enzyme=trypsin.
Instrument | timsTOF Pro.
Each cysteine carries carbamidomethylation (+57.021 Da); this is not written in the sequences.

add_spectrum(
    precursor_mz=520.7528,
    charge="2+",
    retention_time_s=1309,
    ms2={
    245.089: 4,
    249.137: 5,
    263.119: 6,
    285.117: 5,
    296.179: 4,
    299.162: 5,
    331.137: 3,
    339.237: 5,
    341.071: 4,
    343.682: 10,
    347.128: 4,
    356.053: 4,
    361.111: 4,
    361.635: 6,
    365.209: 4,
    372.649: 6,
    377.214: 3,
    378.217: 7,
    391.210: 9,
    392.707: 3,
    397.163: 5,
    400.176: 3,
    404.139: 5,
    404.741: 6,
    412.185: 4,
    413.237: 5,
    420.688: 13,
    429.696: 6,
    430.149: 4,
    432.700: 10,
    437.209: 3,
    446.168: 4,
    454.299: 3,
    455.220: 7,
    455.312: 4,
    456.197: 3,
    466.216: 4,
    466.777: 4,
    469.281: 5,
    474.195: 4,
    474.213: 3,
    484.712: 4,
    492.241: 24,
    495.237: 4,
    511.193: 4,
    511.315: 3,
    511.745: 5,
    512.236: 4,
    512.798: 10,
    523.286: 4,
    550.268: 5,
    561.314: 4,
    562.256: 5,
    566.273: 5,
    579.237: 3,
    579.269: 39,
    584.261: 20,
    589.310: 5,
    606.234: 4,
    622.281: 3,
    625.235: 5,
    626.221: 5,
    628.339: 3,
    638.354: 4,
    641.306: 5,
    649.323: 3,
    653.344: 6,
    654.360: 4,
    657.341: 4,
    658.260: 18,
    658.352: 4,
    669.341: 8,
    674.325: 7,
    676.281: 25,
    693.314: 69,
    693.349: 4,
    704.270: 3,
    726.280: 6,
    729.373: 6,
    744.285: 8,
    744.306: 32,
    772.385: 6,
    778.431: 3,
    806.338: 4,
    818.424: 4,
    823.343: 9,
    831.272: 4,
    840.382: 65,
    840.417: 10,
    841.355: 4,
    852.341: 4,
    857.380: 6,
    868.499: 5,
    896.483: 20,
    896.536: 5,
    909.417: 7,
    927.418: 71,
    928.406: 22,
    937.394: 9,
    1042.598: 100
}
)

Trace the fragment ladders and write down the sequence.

In neutral form, the 2+ precursor at m/z 520.7528 has a mass of 1039.491 Da.

y ladder, read from the C-terminal end, beginning with water plus a proton (19.018):
y ion 377.214: +358.196 = a gap, left open
y ion 492.241: +115.027 = D
y ion 579.269: +87.028 = S
y ion 693.314: +114.045 = N
y ion 840.382: +147.068 = F
y ion 927.418: +87.036 = S
From the final y ion to the full peptide (MH+): 113.08 = L/I

Combined: LSFNSD[358.196 Da]. These steps give only the mass of each gap. Each L may be isoleucine.

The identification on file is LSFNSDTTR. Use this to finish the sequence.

TTR accounts for the 358.196 gap (calc. 358.196).
Peptide mass: 1039.493 Da (calculated).

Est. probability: 99%
Interpreted peaks:
y3	377.214
y4	492.241
y5	579.269
y6	693.314
y7	840.382
y7 2+	420.688
y8	927.418
y6-NH3	676.281
y7-NH3 2+	412.185
y8-H2O	909.417
precursor-H2O 2+	511.745
precursor-NH3 2+	512.236